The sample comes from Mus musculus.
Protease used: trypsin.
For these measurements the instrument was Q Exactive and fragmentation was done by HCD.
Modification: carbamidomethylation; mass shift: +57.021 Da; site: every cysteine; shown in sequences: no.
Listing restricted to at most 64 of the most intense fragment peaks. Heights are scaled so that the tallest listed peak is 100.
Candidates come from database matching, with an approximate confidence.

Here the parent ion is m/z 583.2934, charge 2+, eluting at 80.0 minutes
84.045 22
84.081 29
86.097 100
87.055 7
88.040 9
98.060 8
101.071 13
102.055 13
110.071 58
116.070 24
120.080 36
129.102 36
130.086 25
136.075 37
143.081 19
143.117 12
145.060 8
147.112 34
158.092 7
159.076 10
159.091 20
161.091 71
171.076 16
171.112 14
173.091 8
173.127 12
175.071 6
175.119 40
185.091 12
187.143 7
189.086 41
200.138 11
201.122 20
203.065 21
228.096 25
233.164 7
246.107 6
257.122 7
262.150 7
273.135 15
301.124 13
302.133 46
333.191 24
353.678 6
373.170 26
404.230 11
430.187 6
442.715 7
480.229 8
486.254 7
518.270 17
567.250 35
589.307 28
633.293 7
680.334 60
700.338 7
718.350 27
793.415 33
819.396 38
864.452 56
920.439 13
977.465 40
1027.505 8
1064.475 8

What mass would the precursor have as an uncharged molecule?
(m/z − 1.00728) × 2 = 1164.572 Da.

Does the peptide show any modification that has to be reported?
No, nothing to report.

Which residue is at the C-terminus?
R, that is, arginine.

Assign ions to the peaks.
175.119: y1
567.250: y4
680.334: y5
793.415: y6
864.452: y7
203.065: b2
302.133: b3
373.170: b4
486.254: b5
158.092: y1-NH3
175.071: a2
86.097: imm. L/I
87.055: imm. N
88.040: imm. D
136.075: imm. Y

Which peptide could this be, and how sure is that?
1. SDVAILYNDR | 99%

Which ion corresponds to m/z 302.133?
The ion at m/z 302.133 is b3, corresponding to the first 3 residues (SDV), charge 1+.

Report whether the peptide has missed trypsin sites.
No, none.

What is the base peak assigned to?
The signal at m/z 86.097 is annotated imm. L/I: the immonium ion of leucine or isoleucine.

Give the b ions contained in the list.
b2, b3, b4 and b5.